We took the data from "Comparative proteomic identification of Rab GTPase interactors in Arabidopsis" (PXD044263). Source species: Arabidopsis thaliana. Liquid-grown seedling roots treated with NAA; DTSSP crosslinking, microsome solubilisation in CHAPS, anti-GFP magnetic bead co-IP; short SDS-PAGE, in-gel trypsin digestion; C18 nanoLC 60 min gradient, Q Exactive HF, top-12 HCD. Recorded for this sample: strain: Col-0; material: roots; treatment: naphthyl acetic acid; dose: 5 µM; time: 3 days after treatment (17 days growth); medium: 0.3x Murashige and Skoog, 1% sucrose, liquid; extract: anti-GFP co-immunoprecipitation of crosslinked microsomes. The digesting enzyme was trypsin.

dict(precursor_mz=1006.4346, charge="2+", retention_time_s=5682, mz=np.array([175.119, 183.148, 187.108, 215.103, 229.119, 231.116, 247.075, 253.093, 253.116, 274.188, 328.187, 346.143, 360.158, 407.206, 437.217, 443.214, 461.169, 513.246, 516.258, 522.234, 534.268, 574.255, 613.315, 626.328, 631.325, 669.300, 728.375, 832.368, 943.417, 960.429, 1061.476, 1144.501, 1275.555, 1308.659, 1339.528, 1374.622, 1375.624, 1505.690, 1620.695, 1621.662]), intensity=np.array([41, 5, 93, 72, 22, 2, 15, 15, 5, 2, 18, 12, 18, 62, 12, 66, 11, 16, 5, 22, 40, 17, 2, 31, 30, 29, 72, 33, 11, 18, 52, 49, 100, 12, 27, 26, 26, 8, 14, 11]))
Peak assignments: y1 +R 175.119 | y3 +TM 407.206 | y4 +D 522.234 | y5 +F 669.300 | y6 +Y 832.368 | y7 +Q 960.429 | y8 +T 1061.476 | b2 +DV 215.103 | b3 +L 328.187 | b4 +D 443.214 | b5 +M 574.255 | y10-CH4SO 1275.555 | y11-CH4SO 1374.622 | y13-CH4SO 1620.695 | a2 187.108 | int. LD 229.119 | int. MV 231.116 | int. DM 247.075 | int. DMV 346.143 | int. LDM 360.158 | y11-CH4SO 13C 1375.624
Top hit: DVLDMVM[Oxidation]MTQYFDTMR
Probability correct: 70%
Lower-ranked matches: DVLDMVMM[Oxidation]TQYFDTMR (confidence 25%)
Protein: Hypersensitive-induced response protein 3 (HIR3, Q9SRH6); Species: Arabidopsis thaliana